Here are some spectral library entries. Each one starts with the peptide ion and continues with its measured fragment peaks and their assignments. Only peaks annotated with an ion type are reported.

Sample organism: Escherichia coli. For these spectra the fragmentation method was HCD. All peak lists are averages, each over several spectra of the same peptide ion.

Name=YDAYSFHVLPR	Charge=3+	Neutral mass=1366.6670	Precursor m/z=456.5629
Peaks
110.072|12.1 [immonium H]
120.082|40.6 [immonium F]
136.077|100.0 [immonium Y]
175.120|6.6 [y1]
251.104|5.2 [a2]
255.147|1.5 [y2-NH3]
272.174|6.2 [y2]
279.100|4.6 [b2]
311.198|7.3 [y5++]
384.733|1.8 [y6++]
385.263|5.7 [y3]
428.251|3.7 [y7++]
484.330|7.3 [y4]
509.780|4.2 [y8++]
545.294|3.7 [y9++]
602.815|2.7 [y10++]
621.389|8.6 [y5]
768.456|3.6 [y6]
855.489|7.8 [y7]
1018.557|1.8 [y8]
Estimated probability: 0.99

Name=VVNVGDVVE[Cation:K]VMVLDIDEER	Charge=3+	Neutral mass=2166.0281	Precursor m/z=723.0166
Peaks
171.150|100.0 [a2]
175.120|65.5 [y1]
199.145|38.9 [b2]
245.078|5.4 [int(DE)]
304.163|39.7 [y2]
313.188|32.8 [b3]
386.169|12.9 [int(NVGD)]
415.195|14.3 [y3-H2O]
433.205|49.0 [y3]
531.205|9.6 [y4-NH3]
548.232|19.5 [y4]
661.317|48.4 [y5]
759.318|12.6 [y6-NH3]
776.343|34.7 [y6]
792.370|20.5 [y13++]
841.375|6.0 [y14-NH3++]
869.396|8.9 [y15-H2O++]
878.395|32.9 [y15++]
889.429|31.7 [y7]
927.930|14.8 [y16++]
975.950|12.6 [y17-H2O++]
976.443|24.5 [y17-NH3++]
984.950|53.6 [y17++]
988.495|15.8 [y8]
1034.491|13.1 [y18++]
1048.518|6.8 [b10]
1119.540|11.2 [y9]
1218.617|8.4 [y10]
Estimated probability: 0.99